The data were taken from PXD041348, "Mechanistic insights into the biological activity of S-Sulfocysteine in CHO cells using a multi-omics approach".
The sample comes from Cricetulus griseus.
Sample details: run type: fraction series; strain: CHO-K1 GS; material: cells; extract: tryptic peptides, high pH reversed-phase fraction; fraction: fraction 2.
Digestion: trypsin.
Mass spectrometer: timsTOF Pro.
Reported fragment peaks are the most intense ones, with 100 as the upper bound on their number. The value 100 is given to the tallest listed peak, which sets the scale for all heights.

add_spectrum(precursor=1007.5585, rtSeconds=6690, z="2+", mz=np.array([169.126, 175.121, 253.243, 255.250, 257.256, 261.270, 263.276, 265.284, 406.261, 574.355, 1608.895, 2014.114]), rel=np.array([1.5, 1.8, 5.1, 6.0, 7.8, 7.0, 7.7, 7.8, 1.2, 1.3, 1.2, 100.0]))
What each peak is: 2014.114 parent, 175.121 y1, 574.355 b3, 406.261 b1
Plausible peptides: {"[+304.2071]-TPAPVTGPSGLSEEVLR": "60%"}
Measured neutral mass: 2013.102 Da